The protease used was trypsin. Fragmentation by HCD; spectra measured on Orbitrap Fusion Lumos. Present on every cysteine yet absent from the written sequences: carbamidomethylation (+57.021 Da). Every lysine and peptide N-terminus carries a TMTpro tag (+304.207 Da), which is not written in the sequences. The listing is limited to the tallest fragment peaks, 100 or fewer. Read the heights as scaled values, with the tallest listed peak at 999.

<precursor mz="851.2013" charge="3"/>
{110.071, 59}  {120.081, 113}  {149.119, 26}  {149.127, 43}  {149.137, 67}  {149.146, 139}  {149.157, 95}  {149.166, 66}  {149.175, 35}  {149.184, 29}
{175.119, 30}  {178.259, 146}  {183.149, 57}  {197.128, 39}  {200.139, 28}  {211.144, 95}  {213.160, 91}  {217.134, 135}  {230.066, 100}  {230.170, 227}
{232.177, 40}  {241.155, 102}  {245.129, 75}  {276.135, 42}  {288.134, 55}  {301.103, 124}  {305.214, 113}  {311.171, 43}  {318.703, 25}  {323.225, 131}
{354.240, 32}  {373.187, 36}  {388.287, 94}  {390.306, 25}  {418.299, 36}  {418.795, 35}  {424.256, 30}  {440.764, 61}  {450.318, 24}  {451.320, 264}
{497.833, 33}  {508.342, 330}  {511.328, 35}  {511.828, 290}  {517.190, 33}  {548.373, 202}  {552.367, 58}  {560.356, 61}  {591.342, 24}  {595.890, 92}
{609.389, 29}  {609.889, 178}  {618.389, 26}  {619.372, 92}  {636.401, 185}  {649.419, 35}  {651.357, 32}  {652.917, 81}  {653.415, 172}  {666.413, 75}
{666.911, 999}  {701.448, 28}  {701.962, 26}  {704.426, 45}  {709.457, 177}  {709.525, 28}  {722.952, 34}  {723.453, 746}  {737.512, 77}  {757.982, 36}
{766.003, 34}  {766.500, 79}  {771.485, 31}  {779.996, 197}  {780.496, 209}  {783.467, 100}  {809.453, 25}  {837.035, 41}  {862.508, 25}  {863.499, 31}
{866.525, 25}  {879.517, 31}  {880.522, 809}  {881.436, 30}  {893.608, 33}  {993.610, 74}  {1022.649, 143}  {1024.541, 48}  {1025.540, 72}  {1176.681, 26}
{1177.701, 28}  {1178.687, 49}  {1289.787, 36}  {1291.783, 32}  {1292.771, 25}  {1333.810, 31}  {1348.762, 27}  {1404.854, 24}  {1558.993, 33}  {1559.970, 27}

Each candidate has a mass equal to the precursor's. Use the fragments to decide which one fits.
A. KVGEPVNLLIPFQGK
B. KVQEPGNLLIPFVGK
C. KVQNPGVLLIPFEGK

Final answer: A, KVGEPVNLLIPFQGK.

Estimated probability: 0.99
Ion assignments:
| m/z | ion |
|---|---|
| 120.081 | immonium F |
| 183.149 | int. IP-CO |
| 197.128 | int. PV |
| 211.144 | int. IP |
| 217.134 | int. PF-CO |
| 245.129 | int. PF |
| 276.135 | int. FQ |
| 305.214 | tag ion |
| 311.171 | int. PVN |
| 318.703 | y3 2+ |
| 373.187 | int. PFQ |
| 418.795 | b2 2+ |
| 424.256 | int. PVNL |
| 440.764 | y5 2+ |
| 451.320 | y1 |
| 508.342 | y2 |
| 511.828 | b4 2+ |
| 560.356 | b5 2+ |
| 609.889 | b6 2+ |
| 618.389 | y3-H2O |
| 619.372 | y3-NH3 |
| 636.401 | y3 |
| 666.911 | b7 2+ |
| 709.525 | a1 |
| 723.453 | b8 2+ |
| 737.512 | b1 |
| 771.485 | b9-NH3 2+ |
| 779.996 | b9 2+ |
| 780.496 | b9 2+ isotope |
| 783.467 | y4 |
| 863.499 | y5-NH3 |
| 880.522 | y5 |
| 893.608 | b3 |
| 993.610 | y6 |
| 1022.649 | b4 |
| 1333.810 | y9 |
| 1558.993 | b9 |